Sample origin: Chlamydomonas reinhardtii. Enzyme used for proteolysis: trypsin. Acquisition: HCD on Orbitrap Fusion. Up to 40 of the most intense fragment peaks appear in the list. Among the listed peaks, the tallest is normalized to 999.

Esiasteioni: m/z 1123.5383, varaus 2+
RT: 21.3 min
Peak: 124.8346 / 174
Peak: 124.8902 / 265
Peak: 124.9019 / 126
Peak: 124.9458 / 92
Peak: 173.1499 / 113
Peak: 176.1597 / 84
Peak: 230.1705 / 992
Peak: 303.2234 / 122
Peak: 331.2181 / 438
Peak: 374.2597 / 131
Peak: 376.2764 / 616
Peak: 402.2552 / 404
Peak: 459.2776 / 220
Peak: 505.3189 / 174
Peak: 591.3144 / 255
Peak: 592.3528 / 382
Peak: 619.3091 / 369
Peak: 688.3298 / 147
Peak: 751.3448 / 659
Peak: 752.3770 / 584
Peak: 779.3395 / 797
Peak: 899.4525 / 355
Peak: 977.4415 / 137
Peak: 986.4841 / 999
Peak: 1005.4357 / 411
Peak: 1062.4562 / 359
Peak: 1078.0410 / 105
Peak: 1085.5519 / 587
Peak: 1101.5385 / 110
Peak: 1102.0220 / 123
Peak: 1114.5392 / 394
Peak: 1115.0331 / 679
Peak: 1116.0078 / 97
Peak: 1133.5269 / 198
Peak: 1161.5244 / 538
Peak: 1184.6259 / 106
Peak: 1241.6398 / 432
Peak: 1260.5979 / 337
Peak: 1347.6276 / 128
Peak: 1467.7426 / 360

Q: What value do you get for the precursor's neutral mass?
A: The m/z less the proton mass (1.00728), all multiplied by 2, is 2245.062 Da.

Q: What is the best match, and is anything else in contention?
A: [TMT6plex]-TAGC[Carbamidomethyl]C[Carbamidomethyl]PEGVVSFC[Carbamidomethyl]SEK[TMT6plex] - very strong

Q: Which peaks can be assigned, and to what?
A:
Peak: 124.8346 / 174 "n/a"
Peak: 124.8902 / 265 "n/a"
Peak: 124.9019 / 126 "n/a"
Peak: 124.9458 / 92 "n/a"
Peak: 173.1499 / 113 "n/a"
Peak: 176.1597 / 84 "n/a"
Peak: 230.1705 / 992 "whole tag"
Peak: 303.2234 / 122 "a_1"
Peak: 331.2181 / 438 "b_1"
Peak: 374.2597 / 131 "a_2"
Peak: 376.2764 / 616 "y_1"
Peak: 402.2552 / 404 "b_2"
Peak: 459.2776 / 220 "b_3"
Peak: 505.3189 / 174 "y_2"
Peak: 591.3144 / 255 "a_4"
Peak: 592.3528 / 382 "y_3"
Peak: 619.3091 / 369 "b_4"
Peak: 688.3298 / 147 "n/a"
Peak: 751.3448 / 659 "a_5"
Peak: 752.3770 / 584 "y_4"
Peak: 779.3395 / 797 "b_5"
Peak: 899.4525 / 355 "y_5"
Peak: 977.4415 / 137 "a_7"
Peak: 986.4841 / 999 "y_6"
Peak: 1005.4357 / 411 "b_7"
Peak: 1062.4562 / 359 "b_8"
Peak: 1078.0410 / 105 "n/a"
Peak: 1085.5519 / 587 "y_7"
Peak: 1101.5385 / 110 "n/a"
Peak: 1102.0220 / 123 "n/a"
Peak: 1114.5392 / 394 "precursor-18^2+"
Peak: 1115.0331 / 679 "precursor-17^2+"
Peak: 1116.0078 / 97 "n/a"
Peak: 1133.5269 / 198 "a_9"
Peak: 1161.5244 / 538 "b_9"
Peak: 1184.6259 / 106 "y_8"
Peak: 1241.6398 / 432 "y_9"
Peak: 1260.5979 / 337 "b_10"
Peak: 1347.6276 / 128 "b_11"
Peak: 1467.7426 / 360 "y_11"

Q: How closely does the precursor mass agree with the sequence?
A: The theoretical value, m/z 1123.5364, yields a relative error of +1.7 ppm.